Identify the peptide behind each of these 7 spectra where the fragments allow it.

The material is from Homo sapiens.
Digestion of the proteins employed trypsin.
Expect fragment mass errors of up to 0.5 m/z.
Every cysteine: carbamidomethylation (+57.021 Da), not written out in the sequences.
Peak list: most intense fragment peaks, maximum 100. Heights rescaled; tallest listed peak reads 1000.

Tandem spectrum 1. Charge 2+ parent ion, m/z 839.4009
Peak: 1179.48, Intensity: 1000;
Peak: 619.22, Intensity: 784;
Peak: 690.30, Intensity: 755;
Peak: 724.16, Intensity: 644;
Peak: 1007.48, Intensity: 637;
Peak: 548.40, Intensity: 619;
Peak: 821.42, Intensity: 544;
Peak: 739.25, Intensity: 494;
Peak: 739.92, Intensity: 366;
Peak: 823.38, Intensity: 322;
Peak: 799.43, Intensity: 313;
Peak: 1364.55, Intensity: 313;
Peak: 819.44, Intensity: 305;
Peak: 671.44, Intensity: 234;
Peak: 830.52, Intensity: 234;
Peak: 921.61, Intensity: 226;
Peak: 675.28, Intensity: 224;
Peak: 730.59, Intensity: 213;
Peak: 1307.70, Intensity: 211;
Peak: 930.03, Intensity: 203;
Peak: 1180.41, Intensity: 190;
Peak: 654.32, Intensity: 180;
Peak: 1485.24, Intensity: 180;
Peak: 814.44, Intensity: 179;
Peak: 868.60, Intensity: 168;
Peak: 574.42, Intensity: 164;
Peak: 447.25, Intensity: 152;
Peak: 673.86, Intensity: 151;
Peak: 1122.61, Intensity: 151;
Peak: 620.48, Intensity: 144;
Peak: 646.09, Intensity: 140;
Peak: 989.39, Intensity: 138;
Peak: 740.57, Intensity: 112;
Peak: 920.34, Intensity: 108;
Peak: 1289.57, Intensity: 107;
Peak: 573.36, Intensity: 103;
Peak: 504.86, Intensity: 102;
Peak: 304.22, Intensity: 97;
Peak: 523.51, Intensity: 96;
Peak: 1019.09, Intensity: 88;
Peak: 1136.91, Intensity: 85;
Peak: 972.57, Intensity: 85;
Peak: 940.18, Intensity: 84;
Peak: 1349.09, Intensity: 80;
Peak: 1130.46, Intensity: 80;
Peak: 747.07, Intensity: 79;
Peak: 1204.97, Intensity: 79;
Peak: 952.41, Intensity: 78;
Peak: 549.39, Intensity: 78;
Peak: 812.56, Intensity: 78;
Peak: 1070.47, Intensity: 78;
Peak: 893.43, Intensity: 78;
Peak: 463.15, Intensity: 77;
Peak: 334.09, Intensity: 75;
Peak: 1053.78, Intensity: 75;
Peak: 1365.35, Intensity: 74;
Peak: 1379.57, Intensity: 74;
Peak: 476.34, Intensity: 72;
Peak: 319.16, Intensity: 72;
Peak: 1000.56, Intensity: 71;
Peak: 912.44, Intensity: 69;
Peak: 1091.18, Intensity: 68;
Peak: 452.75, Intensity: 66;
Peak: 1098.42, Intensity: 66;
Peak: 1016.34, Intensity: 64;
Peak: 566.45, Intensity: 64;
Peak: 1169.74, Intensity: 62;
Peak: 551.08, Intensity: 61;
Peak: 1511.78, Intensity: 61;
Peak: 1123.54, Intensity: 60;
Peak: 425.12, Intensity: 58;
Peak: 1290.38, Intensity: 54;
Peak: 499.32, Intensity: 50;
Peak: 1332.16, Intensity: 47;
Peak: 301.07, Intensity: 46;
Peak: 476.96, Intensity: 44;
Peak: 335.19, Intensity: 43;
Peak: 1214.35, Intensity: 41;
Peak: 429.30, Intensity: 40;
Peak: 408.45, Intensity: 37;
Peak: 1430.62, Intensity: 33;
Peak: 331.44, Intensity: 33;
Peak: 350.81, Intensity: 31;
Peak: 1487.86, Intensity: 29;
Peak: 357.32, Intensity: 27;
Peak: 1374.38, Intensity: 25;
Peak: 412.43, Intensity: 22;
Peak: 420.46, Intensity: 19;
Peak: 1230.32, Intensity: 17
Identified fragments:
1179.48 → y11
619.22 → y5
690.30 → y6
1007.48 → y9
548.40 → y4
739.25 → y14++
1364.55 → y13
819.44 → y7
671.44 → b7
830.52 → parent-H2O++
1307.70 → y12
1180.41 → y11 M+1
654.32 → b7-NH3 or y12++
447.25 → y3
673.86 → y13-H2O++
1122.61 → y10
989.39 → y9-H2O
740.57 → b8-H2O
920.34 → y8
1289.57 → y12-H2O
304.22 → y2
1130.46 → b12
549.39 → y4 M+1
1365.35 → y13 M+1
1123.54 → y10 M+1
1290.38 → y12-H2O M+1
499.32 → b5
429.30 → y3-H2O
Possible peptides:
  LSLGQGDSTEAATE[Methyl]ER | more likely than not, 75%
  LSLGQGDSTEAATEE[Methyl]R | less likely, 10%
Neutral mass: 1676.787 Da

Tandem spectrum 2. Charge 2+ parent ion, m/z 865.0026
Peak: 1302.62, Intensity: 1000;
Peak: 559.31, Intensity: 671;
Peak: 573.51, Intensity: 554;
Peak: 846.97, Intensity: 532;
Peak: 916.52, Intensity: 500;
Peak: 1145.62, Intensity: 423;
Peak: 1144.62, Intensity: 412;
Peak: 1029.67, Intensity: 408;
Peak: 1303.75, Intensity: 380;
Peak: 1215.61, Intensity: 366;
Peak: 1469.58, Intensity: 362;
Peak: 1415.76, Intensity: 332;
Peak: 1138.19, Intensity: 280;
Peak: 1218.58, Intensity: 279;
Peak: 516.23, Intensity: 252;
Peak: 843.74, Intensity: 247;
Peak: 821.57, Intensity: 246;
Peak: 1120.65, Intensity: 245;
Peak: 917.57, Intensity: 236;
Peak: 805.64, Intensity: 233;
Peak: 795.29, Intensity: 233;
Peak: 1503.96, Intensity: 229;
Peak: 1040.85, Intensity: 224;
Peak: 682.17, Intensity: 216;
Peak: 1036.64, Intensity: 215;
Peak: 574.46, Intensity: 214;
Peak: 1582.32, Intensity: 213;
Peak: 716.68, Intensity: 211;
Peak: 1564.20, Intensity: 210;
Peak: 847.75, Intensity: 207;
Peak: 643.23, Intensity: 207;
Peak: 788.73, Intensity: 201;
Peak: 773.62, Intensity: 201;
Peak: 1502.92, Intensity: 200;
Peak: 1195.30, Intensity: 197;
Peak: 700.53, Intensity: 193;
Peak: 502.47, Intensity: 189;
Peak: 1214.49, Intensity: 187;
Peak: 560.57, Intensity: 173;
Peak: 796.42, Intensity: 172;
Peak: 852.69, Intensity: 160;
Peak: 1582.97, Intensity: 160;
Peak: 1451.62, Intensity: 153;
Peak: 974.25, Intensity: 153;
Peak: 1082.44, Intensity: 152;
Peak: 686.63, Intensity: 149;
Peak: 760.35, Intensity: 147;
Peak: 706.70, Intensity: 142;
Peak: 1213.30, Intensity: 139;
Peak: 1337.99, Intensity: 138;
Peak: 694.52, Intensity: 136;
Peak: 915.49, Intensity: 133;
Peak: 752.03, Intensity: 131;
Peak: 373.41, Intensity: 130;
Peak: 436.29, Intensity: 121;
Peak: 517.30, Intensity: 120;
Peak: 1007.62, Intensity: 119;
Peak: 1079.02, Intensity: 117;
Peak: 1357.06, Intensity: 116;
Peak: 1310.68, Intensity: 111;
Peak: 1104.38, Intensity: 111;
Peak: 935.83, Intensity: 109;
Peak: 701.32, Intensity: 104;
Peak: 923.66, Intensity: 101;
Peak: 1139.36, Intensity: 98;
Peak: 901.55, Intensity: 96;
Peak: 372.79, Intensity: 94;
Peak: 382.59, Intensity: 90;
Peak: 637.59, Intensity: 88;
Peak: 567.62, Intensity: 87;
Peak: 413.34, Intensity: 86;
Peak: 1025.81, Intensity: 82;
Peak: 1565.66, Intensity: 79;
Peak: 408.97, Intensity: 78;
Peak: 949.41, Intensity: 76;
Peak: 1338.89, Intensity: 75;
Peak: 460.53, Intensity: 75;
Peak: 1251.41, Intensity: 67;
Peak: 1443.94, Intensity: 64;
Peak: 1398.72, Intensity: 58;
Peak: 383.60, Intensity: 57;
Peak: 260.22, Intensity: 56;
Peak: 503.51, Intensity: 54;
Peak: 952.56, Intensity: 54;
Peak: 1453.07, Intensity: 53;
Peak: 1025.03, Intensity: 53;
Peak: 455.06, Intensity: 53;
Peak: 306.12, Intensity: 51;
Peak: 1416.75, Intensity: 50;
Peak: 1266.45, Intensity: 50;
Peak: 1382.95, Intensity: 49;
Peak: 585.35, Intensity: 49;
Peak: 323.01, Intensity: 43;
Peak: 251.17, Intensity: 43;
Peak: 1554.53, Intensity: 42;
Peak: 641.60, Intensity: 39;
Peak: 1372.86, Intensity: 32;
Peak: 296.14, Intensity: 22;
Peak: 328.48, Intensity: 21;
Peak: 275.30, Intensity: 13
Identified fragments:
1302.62 → y12
573.51 → y5
916.52 → y8
1144.62 → y10
1029.67 → y9
1303.75 → y12 M+1
1215.61 → y11
1469.58 → b14
1415.76 → y13
516.23 → y4
917.57 → y8 M+1
795.29 → b8-H2O
1503.96 → y14 M+1
574.46 → y5 M+1
1502.92 → y14
700.53 → b7
1582.97 → b15
1451.62 → b14-H2O
686.63 → y6
752.03 → y14++
373.41 → y3
1398.72 → y13-NH3
260.22 → y2
1416.75 → y13 M+1
585.35 → b6
296.14 → b3-H2O
Possible peptides:
  ILSISADIETIGE[Methyl]ILK | highly likely, 85%
Chemical formula: C78H137N17O26
Bond coverage: 13 of 15
Neutral mass: 1727.991 Da

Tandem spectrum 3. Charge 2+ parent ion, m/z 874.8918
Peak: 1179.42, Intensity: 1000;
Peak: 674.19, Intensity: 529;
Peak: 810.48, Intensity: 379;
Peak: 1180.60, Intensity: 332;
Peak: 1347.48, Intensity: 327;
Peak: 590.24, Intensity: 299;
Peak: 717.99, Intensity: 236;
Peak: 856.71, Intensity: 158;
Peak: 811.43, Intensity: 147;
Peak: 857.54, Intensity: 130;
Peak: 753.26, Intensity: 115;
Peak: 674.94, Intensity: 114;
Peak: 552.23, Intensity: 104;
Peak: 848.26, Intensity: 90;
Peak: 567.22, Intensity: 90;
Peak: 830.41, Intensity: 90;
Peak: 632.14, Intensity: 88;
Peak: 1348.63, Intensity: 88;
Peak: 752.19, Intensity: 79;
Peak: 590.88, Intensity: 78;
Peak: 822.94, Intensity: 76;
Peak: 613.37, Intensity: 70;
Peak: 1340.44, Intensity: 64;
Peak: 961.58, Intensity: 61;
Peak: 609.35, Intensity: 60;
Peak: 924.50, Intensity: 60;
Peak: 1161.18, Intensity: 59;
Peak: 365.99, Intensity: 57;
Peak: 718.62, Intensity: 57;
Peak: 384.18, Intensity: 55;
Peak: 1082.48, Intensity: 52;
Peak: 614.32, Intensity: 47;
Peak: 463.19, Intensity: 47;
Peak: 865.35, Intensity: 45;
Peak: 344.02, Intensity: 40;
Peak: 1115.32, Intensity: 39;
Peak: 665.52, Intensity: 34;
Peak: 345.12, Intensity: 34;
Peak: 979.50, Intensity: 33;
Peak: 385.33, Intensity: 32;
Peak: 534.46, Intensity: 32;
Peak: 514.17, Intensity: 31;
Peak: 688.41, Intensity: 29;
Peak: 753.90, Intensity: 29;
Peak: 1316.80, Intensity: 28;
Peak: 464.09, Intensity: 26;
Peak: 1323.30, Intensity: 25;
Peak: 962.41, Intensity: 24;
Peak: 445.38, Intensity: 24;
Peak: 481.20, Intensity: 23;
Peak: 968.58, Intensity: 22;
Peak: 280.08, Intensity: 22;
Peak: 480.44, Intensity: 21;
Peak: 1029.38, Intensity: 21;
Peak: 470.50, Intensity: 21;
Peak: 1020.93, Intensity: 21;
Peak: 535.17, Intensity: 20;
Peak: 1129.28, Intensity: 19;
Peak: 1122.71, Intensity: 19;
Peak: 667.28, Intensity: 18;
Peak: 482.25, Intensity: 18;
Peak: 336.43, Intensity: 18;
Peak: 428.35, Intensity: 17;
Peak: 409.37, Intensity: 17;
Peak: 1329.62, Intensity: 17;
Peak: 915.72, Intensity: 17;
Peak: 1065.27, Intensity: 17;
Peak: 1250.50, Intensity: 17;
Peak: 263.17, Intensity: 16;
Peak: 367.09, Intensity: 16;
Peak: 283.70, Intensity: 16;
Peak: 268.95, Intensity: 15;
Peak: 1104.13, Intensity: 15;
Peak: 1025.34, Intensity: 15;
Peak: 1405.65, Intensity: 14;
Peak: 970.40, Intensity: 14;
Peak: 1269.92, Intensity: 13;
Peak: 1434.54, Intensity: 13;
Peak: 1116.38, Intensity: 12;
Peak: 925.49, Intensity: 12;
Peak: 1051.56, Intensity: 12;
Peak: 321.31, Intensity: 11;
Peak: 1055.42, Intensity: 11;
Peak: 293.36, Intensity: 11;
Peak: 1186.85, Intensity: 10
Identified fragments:
1179.42 → y11
674.19 → y13++
810.48 → y16++
1180.60 → y11 M+1
1347.48 → y13
590.24 → y11++
717.99 → y14++
753.26 → y15++
552.23 → b6-H2O
1348.63 → y13 M+1
752.19 → y6
1340.44 → b14
384.18 → b4-H2O
1082.48 → y10
481.20 → b5-H2O
Possible peptides:
  ENASPAPGTTAE[Methyl]EAM[Oxidation]SR | highly likely, 85%
Chemical formula: C69H113N21O30S
Bond coverage: 8 of 16
Neutral mass: 1747.769 Da

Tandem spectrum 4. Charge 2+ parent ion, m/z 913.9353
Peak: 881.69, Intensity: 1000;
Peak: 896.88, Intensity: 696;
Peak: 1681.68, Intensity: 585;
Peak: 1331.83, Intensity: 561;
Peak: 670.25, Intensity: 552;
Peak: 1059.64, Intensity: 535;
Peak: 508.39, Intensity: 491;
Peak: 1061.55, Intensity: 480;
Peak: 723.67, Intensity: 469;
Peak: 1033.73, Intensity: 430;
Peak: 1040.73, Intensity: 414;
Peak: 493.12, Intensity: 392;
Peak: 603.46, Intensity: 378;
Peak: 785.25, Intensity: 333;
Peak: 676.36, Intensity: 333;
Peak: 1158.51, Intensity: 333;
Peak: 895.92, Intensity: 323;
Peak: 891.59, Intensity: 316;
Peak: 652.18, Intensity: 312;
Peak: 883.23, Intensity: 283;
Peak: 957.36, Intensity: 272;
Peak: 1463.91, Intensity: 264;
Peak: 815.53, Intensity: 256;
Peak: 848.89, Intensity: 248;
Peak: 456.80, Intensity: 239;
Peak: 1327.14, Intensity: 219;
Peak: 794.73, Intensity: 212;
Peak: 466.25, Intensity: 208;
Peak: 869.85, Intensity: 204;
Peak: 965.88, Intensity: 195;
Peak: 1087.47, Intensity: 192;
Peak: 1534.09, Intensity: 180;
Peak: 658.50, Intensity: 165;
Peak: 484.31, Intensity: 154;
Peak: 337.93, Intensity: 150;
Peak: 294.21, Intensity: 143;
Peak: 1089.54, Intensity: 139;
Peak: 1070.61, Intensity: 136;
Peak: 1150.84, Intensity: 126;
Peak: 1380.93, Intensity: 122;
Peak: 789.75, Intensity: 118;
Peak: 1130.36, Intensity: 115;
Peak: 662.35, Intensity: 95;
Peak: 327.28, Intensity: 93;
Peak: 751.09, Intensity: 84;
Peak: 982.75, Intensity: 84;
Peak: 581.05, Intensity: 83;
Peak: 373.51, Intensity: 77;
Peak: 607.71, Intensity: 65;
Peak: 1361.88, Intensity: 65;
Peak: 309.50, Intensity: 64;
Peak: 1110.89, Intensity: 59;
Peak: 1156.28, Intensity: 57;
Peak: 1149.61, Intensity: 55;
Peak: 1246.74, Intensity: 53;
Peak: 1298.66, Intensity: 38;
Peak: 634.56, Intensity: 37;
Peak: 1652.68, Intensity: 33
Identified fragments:
1331.83 → y12
723.67 → y7
1033.73 → y9
794.73 → b7
466.25 → y4
1534.09 → b14
294.21 → y2
1361.88 → b12
1246.74 → b11
634.56 → y6-H2O
Possible peptides:
  [Delta:H(2)C(2)]-LNLEAINYM[Oxidation]AADGDFK | more likely than not, 75%
Neutral mass: 1825.856 Da

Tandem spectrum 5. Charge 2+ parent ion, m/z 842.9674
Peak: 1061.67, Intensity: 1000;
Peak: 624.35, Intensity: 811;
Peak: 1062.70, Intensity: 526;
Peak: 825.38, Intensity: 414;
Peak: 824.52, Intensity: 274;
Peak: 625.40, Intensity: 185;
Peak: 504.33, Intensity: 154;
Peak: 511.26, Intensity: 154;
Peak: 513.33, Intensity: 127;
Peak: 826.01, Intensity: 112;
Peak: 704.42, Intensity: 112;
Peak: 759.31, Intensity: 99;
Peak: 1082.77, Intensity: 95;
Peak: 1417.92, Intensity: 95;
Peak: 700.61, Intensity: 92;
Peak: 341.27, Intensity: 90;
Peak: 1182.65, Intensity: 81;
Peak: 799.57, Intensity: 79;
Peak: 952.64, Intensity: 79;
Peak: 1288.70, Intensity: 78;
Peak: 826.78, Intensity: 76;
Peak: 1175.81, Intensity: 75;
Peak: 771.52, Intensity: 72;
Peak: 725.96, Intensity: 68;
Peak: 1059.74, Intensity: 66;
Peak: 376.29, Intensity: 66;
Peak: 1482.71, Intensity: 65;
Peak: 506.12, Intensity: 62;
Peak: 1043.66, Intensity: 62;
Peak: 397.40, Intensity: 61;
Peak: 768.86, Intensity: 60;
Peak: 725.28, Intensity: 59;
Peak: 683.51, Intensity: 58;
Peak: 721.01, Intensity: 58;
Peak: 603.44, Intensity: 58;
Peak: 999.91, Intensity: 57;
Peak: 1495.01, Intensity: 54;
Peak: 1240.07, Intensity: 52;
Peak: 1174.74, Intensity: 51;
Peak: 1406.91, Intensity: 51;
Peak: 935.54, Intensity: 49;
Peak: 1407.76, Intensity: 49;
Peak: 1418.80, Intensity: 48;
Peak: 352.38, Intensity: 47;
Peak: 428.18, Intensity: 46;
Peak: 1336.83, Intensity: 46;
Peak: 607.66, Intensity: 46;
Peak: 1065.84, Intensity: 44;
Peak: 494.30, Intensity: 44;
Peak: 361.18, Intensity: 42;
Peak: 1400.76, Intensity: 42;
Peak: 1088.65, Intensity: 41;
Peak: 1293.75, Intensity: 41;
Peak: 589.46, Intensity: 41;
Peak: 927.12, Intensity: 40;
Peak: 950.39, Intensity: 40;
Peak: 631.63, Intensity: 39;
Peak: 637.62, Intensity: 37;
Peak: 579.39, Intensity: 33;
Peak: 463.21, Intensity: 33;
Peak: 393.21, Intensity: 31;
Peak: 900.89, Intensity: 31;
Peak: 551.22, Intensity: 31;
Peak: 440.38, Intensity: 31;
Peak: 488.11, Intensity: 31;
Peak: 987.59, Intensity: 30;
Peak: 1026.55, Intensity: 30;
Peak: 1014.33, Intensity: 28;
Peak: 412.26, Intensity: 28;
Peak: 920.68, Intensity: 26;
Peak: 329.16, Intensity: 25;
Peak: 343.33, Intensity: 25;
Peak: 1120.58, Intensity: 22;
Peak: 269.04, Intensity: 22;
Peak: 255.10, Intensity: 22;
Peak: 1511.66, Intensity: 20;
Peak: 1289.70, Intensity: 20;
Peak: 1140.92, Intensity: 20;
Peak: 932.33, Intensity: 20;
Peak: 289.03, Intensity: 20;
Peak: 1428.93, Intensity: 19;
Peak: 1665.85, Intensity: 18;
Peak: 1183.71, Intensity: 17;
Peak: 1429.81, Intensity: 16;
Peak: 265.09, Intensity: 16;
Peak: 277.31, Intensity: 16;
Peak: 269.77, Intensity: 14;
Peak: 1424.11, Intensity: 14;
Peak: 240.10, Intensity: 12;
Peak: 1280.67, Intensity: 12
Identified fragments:
1061.67 → y9
624.35 → b6
1062.70 → y9 M+1
625.40 → b6 M+1
504.33 → y4
511.26 → b5
704.42 → b7-NH3
759.31 → y13++
1082.77 → b10
1417.92 → y12
700.61 → y12-H2O++
1288.70 → y11
1043.66 → y9-H2O
397.40 → b4
603.44 → y5
1174.74 → y10
1418.80 → y12 M+1
494.30 → b5-NH3
1400.76 → y12-NH3
1293.75 → b12-NH3
1289.70 → y11 M+1
Possible peptides:
  [Delta:H(2)C(2)]-AAVENLPTFLVELSR | more likely than not, 80%
Neutral mass: 1683.920 Da

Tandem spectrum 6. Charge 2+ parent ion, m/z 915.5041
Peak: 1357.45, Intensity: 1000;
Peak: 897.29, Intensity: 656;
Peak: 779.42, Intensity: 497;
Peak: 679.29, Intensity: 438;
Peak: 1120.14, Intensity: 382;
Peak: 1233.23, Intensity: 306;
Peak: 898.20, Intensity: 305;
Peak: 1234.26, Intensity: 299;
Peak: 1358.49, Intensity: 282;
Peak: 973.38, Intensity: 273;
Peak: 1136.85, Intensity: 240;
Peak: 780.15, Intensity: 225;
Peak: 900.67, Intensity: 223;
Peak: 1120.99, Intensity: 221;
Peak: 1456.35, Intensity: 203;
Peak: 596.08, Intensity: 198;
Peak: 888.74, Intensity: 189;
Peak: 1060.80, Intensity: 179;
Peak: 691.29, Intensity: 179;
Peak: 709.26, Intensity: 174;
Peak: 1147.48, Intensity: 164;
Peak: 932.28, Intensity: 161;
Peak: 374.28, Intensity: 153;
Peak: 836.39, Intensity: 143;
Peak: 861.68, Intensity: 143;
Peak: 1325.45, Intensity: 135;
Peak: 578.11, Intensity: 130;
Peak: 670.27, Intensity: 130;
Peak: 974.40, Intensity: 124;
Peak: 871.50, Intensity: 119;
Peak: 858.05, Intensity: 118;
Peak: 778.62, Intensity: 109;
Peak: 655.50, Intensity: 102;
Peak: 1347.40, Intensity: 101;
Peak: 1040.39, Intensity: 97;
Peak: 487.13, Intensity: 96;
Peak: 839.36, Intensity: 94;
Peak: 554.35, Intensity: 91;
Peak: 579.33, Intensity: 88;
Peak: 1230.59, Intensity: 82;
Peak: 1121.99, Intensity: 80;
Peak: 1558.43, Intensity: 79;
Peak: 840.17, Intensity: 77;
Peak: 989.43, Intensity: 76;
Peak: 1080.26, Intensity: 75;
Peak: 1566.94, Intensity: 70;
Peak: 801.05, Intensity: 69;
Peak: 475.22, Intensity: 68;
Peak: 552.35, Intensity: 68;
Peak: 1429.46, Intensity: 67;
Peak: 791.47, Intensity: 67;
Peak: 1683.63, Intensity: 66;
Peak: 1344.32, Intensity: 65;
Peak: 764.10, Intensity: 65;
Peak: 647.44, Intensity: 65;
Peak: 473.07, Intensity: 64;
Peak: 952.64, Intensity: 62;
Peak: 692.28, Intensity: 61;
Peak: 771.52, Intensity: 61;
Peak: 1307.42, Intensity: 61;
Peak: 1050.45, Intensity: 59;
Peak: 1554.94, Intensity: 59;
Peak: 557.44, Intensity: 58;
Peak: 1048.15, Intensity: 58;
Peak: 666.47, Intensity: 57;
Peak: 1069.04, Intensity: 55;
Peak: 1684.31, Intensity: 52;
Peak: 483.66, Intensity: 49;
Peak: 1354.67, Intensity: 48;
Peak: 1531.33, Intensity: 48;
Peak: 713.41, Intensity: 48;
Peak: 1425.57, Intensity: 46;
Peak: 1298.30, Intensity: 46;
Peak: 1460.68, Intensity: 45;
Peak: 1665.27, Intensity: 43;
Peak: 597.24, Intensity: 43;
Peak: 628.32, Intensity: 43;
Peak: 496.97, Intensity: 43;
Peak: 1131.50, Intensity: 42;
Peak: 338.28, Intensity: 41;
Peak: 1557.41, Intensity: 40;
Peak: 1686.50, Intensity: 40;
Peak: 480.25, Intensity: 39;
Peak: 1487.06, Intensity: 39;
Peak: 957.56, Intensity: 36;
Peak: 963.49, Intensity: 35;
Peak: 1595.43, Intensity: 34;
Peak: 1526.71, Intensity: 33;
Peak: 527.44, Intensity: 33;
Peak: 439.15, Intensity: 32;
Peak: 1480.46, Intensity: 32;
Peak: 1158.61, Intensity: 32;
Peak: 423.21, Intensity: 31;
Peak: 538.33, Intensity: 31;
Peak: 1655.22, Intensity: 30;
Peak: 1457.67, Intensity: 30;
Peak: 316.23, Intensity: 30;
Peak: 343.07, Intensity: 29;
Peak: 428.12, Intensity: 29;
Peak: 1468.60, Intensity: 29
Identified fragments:
1357.45 → y12
679.29 → y12++
1358.49 → y12 M+1
1456.35 → b13
1147.48 → y10
932.28 → y8
374.28 → y3
1325.45 → b12-H2O
670.27 → y12-H2O++
1040.39 → b10
487.13 → y4
1230.59 → b11
473.07 → b4
1468.60 → y13-H2O
Possible peptides:
  ETLEPLSQAAW[Trp->Kynurenin]LLQVK | highly likely, 90%
Chemical formula: C83H136N20O26
Bond coverage: 7 of 15
Neutral mass: 1828.994 Da

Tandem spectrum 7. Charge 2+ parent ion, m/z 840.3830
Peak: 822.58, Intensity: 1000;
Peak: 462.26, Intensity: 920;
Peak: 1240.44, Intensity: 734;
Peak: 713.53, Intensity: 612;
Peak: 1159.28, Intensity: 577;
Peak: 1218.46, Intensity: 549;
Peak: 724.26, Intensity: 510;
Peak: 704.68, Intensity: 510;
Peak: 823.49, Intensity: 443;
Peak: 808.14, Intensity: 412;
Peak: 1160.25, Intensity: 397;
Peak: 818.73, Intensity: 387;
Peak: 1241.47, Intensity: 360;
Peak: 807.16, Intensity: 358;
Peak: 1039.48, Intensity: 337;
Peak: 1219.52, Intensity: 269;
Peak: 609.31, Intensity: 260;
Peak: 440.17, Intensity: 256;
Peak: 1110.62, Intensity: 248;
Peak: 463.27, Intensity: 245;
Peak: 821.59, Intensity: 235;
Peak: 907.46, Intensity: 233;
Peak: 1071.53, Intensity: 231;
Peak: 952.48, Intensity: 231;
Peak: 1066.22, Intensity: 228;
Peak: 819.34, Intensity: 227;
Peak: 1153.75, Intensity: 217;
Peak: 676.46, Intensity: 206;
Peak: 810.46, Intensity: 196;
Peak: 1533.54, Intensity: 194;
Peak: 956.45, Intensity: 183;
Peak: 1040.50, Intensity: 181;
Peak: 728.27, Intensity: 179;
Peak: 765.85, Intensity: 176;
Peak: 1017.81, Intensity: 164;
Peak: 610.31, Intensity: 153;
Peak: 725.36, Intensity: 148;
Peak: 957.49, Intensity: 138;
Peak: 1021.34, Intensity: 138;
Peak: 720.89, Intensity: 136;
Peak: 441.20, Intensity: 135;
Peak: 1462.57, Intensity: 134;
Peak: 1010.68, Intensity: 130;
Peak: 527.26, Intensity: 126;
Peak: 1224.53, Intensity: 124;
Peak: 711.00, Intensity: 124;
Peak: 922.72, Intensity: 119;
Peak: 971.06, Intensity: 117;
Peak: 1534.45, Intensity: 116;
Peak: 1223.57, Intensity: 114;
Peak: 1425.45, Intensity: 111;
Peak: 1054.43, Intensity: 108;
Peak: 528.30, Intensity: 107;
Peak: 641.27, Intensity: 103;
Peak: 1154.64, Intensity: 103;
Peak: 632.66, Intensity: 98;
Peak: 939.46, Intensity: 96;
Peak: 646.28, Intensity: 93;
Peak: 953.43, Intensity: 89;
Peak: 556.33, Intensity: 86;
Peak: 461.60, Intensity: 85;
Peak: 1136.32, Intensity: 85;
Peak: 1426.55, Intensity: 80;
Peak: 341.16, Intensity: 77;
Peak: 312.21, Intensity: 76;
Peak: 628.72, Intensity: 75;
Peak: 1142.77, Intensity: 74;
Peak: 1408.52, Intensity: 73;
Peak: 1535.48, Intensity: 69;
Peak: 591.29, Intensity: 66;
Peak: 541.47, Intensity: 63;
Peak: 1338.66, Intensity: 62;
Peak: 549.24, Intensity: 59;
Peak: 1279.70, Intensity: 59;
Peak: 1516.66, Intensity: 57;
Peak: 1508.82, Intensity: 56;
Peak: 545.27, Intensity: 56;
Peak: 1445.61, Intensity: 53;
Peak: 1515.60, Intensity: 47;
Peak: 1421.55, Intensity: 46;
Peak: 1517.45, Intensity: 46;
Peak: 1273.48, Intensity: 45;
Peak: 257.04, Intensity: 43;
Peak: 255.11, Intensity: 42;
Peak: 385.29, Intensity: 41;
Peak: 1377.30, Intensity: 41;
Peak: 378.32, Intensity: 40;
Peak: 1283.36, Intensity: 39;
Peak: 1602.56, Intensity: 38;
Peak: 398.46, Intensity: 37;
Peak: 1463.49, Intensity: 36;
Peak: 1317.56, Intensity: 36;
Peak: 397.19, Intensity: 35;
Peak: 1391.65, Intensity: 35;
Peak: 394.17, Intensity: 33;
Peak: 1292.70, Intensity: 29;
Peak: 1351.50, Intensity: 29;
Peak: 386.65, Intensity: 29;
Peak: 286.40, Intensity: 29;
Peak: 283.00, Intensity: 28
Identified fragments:
462.26 → y4
1240.44 → y11
713.53 → y13++
1218.46 → b11
724.26 → y6
1241.47 → y11 M+1
1039.48 → y9
1219.52 → b11 M+1
609.31 → y5
440.17 → b4
463.27 → y4 M+1
1071.53 → b10
952.48 → y8
1533.54 → b14
956.45 → b9
1040.50 → y9 M+1
728.27 → b7
725.36 → y6 M+1
957.49 → b9 M+1
1462.57 → b13
527.26 → b5
1534.45 → b14 M+1
1054.43 → b10-NH3
641.27 → b6
939.46 → b9-NH3
953.43 → y8 M+1
312.21 → b3
1408.52 → y13-NH3
591.29 → y5-H2O
1516.66 → b14-NH3
1445.61 → b13-NH3
1515.60 → b14-H2O
255.11 → b2
1463.49 → b13 M+1
1351.50 → y12-NH3
Possible peptides:
  [Delta:H(2)C(2)]-DLGQSNSDLDM[Oxidation]PFAK | highly likely, 90%
Bond coverage: 11 of 14
Neutral mass: 1678.751 Da